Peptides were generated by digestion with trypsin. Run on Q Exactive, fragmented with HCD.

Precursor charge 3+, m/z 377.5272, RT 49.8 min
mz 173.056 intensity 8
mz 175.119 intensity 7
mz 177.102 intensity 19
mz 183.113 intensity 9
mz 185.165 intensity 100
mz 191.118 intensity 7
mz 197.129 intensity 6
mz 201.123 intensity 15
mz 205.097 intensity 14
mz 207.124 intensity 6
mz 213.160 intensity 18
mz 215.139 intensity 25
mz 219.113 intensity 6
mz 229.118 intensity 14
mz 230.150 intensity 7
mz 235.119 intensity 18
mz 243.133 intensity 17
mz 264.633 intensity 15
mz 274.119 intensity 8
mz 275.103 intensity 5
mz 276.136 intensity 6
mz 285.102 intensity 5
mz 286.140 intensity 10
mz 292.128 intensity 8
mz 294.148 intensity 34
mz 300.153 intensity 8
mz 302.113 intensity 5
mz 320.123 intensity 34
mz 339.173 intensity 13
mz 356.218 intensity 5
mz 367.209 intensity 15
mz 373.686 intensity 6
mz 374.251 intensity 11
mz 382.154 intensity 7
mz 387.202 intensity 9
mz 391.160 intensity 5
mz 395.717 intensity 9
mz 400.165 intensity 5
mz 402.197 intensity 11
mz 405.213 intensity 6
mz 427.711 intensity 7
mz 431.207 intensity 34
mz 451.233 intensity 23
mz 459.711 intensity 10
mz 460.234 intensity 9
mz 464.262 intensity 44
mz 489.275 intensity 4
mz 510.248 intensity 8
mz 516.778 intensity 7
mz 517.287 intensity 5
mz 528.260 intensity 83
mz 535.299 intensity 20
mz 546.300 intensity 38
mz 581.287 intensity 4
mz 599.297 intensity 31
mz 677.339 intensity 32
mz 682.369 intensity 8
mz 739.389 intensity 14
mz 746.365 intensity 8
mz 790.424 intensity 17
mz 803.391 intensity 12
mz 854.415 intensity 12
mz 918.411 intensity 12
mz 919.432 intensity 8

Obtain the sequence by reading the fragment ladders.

Precursor (3+) at m/z 377.5272: neutral mass 1129.560 Da.

The y series is read from the C-terminus and starts from water plus a proton (19.018):
y2 294.148: +275.130 = possibly F + Q, or K + M(+15.99)
y3 431.207: +137.059 = H
y4 528.260: +97.053 = P
y5 599.297: +71.037 = A
y6 746.365: +147.068 = F
y7 803.391: +57.026 = G
y8 918.411: +115.020 = D
What is left from the last y ion to MH+: 212.16 = possibly L/I + V

From these steps alone: (212.16 Da)DGFAPH(275.130 Da).

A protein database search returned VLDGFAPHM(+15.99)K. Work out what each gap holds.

VL weighs 212.152, for the gap of 212.16.
M(+15.99)K weighs 275.130, for the gap of 275.130.
The whole peptide comes to 1129.559 Da, against 1129.560 measured.

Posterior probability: 0.99
What each peak is: 185.165 (a2) | 528.260 (y4) | 464.262 (y4-64) | 294.148 (y2) | 431.207 (y3) | 320.123 (int DGF) | 599.297 (y5) | 535.299 (y5-64) | 213.160 (b2) | 367.209 (y3-64) | 264.633 (y4(2+)) | 739.389 (y7-64) | 854.415 (y8-64) | 803.391 (y7) | 918.411 (y8) | 402.197 (y7(2+)) | 286.140 (int LDG) | 459.711 (y8(2+)) | 746.365 (y6) | 510.248 (y4-18) | 300.153 (y5(2+)) | 682.369 (y6-64) | 230.150 (y2-64) | 382.154 (int PHM(+15.99)) | 427.711 (y8-64(2+)) | 276.136 (y2-18) | 373.686 (y6(2+)) | 391.160 (int DGFA)